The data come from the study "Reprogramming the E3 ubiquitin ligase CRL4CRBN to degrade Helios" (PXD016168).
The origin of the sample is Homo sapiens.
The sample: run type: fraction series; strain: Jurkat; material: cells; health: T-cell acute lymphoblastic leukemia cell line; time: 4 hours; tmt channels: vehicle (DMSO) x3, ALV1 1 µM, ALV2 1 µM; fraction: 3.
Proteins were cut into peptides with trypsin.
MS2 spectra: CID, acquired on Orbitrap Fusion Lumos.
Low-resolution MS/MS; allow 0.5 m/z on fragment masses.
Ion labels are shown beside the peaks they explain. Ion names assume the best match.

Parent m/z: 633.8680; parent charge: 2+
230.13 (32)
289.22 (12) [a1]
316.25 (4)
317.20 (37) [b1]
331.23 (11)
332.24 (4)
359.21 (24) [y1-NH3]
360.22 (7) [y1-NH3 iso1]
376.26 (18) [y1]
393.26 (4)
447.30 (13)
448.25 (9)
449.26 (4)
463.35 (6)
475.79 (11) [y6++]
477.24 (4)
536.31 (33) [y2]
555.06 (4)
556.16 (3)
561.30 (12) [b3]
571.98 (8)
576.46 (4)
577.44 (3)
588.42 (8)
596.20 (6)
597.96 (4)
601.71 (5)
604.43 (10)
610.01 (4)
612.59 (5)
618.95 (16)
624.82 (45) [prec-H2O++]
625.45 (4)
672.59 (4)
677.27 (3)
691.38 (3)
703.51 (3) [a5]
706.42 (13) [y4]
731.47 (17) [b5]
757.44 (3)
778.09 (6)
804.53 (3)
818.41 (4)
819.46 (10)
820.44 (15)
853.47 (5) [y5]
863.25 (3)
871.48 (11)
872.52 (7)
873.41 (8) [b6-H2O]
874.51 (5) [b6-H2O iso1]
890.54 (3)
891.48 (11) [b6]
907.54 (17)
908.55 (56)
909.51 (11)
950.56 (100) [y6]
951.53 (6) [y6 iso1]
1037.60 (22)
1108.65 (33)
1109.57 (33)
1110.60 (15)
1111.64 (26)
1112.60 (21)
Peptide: [+229.1629]-SPFAVC[+57.0215]K[+229.1629] - 0.90
Mods: a TMT 6/10/11-plex tag on the N-terminus, carbamidomethylation on C6 and a TMT 6/10/11-plex tag on K7
Molecular formula: C52[13C]8H97N11[15N]2O14S
Theoretical neutral mass: 1265.7208 Da
Explained intensity: 43%
Backbone bonds with an ion: 5 of 6